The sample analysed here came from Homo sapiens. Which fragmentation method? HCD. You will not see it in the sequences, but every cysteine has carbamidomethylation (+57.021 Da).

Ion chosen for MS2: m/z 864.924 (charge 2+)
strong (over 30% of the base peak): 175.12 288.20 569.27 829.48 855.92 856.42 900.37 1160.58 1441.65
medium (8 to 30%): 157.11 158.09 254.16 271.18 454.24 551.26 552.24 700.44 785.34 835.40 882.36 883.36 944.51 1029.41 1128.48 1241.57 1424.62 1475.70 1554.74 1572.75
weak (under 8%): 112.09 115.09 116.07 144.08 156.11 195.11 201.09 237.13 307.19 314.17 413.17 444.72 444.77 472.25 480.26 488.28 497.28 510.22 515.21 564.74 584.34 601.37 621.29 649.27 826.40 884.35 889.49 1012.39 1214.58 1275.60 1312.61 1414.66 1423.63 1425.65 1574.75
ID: RPAEDSEDEVLAELR
Assignment confidence: 99%
Modified residues: none
Monoisotopic mass: 1727.8326 Da
Source protein: Transcriptional adapter 3 (TADA3, O75528)
Protein positions: 333-347
Residues the ladder does not order: A3-E4, S6-E7
Peak assignments: 288.20 is y2, 856.42 is precursor-NH3++, 569.27 is b5, 855.92 is precursor-H2O++, 1160.58 is y10, 829.48 is y7, 900.37 is b8, 175.12 is y1, 1441.65 is b13, 254.16 is b2, 700.44 is y6, 1029.41 is b9, 1572.75 is y14, 1128.48 is b10, 552.24 is b5-NH3, 157.11 is y1-H2O, 1475.70 is y13, 883.36 is b8-NH3, 454.24 is b4, 158.09 is y1-NH3, 271.18 is y2-NH3, 944.51 is y8, 551.26 is b5-H2O, 882.36 is b8-H2O, 1554.74 is b14, 785.34 is b7, 1424.62 is b13-NH3, 1241.57 is b11, 1012.39 is b9-NH3, 515.21 is b9++, 112.09 is immonium R-NH3, 307.19 is b3-H2O, 1312.61 is b12, 564.74 is b10++, 1275.60 is y11, 601.37 is y5, 1423.63 is b13-H2O, 488.28 is y4, 314.17 is internal LAE, 413.17 is internal PAED, 584.34 is y5-NH3, 237.13 is b2-NH3, 621.29 is b11++, 201.09 is internal AE